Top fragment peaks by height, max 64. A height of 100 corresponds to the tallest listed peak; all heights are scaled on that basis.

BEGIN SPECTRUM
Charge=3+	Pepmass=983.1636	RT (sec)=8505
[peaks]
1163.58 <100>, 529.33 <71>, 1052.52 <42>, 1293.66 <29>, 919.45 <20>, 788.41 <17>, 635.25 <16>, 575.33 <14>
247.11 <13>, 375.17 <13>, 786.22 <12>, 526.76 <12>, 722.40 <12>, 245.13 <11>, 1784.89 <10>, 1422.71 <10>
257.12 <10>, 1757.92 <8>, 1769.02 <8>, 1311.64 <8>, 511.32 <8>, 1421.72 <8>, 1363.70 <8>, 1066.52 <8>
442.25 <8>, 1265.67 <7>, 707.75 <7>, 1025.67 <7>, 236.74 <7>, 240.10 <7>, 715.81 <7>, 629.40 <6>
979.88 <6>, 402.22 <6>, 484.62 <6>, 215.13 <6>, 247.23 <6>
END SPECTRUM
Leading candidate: RGTLFFSNEIQQYTVPFMGSDPSVVK
P(correct): 90%
Runners-up: n/a
Monoisotopic mass: 2946.4586 Da; Share of listed intensity explained: 72%; Backbone bonds with an ion: 10 of 25; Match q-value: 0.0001; Species: Sparus aurata; Order taken from the database: R1-F5, S7-E9, I10-Q11, Y13-V15, G19-D21, P22-K26
Ions assigned:
m/z 245.13: int. PF
m/z 257.12: int. QQ
m/z 511.32: y_5-H2O
m/z 526.76: b_9++
m/z 529.33: y_5
m/z 575.33: b_5
m/z 635.25: int. PFMGSD
m/z 722.40: b_6
m/z 788.41: y_8
m/z 919.45: y_9
m/z 1052.52: b_9
m/z 1066.52: y_10
m/z 1163.58: y_11
m/z 1293.66: b_11
m/z 1421.72: b_12
m/z 1422.71: b_12 13C
m/z 1784.89: b_15

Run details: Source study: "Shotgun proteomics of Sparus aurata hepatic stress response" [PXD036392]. The sample was prepared from Sparus aurata. Sample conditions: material: liver; trial: net handling; time: 45 days. Digestion enzyme: trypsin. The peptides were measured on Q Exactive.